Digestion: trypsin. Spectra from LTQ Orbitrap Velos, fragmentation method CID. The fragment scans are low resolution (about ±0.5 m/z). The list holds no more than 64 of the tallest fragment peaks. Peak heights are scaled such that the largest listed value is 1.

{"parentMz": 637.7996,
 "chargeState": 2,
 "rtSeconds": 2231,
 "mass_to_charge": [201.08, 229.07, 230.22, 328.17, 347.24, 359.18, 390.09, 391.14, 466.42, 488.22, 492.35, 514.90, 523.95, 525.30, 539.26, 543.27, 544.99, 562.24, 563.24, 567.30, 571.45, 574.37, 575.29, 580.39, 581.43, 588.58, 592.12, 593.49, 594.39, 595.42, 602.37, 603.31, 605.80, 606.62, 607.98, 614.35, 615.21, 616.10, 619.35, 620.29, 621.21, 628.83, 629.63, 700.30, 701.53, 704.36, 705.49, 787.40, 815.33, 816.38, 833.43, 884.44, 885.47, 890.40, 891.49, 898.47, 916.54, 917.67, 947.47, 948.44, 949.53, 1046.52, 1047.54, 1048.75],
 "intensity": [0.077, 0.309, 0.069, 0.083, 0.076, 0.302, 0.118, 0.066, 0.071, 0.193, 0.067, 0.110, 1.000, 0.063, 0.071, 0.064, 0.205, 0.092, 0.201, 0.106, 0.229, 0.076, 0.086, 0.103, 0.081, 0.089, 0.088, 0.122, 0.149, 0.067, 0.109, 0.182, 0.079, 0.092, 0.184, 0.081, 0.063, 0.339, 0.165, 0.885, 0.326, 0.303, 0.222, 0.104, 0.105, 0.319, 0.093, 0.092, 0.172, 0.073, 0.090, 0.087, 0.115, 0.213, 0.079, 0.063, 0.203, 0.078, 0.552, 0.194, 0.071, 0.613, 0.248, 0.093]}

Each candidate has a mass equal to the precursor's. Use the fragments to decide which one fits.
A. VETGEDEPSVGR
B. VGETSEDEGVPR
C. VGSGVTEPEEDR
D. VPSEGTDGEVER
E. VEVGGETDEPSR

E, that is, VEVGGETDEPSR. Ion types: b and y; matched: 5 for A, 2 for B, 2 for C, 4 for D and 15 for E.

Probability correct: 99%
Fragment matches: 523.95 is y10++, 1046.52 is y10, 947.47 is y9, 704.36 is y6, 229.07 is b2, 628.83 is p-H2O++, 359.18 is y3, 1047.54 is y10 M+1, 571.45 is b6, 890.40 is y8, 916.54 is b9, 948.44 is y9 M+1, 488.22 is y4, 603.31 is y5, 705.49 is y6 M+1, 787.40 is b8, 833.43 is y7, 588.58 is y11++, 328.17 is b3, 891.49 is y8 M+1, 917.67 is b9 M+1, 201.08 is a2, 543.27 is a6, 898.47 is b9-H2O